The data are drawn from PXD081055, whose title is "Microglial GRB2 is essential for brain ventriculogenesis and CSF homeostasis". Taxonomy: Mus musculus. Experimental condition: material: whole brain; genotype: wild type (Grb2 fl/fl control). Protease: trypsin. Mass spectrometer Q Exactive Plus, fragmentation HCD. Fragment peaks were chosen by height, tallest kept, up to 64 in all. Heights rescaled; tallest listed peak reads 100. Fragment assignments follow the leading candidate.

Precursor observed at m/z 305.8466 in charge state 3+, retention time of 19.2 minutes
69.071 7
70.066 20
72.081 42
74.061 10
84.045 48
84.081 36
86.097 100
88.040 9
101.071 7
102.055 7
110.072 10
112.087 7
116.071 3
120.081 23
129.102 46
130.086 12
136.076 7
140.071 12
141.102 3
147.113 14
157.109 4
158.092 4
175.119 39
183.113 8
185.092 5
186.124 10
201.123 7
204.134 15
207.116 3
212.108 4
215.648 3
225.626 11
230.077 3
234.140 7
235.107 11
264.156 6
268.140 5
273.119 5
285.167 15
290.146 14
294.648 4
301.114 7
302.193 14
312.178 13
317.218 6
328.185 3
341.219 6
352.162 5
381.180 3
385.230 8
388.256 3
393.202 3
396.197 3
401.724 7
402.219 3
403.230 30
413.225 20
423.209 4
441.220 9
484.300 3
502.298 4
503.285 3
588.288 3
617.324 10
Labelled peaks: 86.097 (imm. L/I), 129.102 (y1-H2O+), 84.081 (imm. K-NH3), 204.134 (y2+), 147.113 (y1+), 130.086 (y1-NH3+), 74.061 (y1++), 186.124 (y2-H2O+), 617.324 (y6+), 88.040 (imm. D), 301.114 (int. NDA), 401.724 (y8++), 317.218 (y3+), 503.285 (y5+), 141.102 (b3-H2O++), 388.256 (y4+)
Possible sequences:
- IGKNDAIGK (prob. 99%)
PTMs: none | Molecular formula: C39H70N12O13 | Error: -0.6 ppm | Matched intensity: 37% | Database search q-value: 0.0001 | Protein match: Synaptotagmin-1 (Syt1, P46096) | Residues: 367-375 | Taxon: Mus musculus | Neutral mass: 914.518 Da